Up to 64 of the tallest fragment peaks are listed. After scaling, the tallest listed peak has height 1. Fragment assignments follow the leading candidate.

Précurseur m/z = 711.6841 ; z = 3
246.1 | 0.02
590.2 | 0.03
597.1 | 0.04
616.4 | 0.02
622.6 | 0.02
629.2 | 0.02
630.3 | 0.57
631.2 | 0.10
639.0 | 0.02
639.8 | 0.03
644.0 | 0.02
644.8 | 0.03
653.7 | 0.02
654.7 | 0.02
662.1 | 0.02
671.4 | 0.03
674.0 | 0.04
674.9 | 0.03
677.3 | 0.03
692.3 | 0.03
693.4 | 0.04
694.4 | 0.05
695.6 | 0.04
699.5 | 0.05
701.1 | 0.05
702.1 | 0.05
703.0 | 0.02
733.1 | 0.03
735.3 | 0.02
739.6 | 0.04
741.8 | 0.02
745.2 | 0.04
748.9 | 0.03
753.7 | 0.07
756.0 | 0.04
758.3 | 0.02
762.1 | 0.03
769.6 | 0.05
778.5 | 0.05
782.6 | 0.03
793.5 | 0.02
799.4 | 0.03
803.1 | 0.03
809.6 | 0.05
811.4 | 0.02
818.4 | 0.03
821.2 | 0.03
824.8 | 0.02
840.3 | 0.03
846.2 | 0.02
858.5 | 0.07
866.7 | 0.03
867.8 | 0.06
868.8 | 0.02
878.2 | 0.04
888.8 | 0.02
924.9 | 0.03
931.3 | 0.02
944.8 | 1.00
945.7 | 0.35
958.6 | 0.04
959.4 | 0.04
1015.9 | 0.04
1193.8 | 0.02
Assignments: b16^2 818.4
Peptide call: AEAQQVEALPGPSLDQ[Deamidated]WHR, 50%; alternatively something else, 50%
Precursor neutral mass: 2132.030 Da

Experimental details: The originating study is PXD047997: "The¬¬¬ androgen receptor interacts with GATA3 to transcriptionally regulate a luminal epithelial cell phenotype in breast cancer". Sample source (organism): Homo sapiens. The digest was prepared with trypsin. Spectra were recorded on LTQ Orbitrap Velos using CID fragmentation. The fragment scans are low resolution (about ±0.5 m/z).